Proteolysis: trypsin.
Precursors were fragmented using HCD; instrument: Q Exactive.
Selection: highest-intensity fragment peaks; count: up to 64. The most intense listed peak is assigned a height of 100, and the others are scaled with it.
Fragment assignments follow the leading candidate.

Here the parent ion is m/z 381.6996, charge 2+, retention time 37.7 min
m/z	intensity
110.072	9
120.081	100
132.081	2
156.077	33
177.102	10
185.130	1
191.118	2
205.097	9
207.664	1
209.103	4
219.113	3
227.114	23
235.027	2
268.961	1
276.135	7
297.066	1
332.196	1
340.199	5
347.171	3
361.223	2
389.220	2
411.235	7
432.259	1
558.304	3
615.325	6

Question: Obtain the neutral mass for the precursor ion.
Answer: A neutral mass of 761.385 Da follows from (m/z − 1.00728) × 2.

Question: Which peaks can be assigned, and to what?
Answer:
ion	m/z
y1 +H	156.077
y2 +A	227.114
y3 +I	340.199
y4 +A	411.235
y5 +F	558.304
y6 +G	615.325
b2 +FG	205.097
y2-H2O	209.103
a2	177.102
AI internal	185.130
FA-CO internal	191.118
FA internal	219.113
GFA internal	276.135
FAI internal	332.196
GFAI internal	389.220
imm H	110.072
imm F	120.081

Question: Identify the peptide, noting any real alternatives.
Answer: FGFAIAH
Reliability: near certain, 99%

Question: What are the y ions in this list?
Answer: y1, y2, y3, y4, y5 and y6.

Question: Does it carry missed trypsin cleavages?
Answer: Zero missed sites.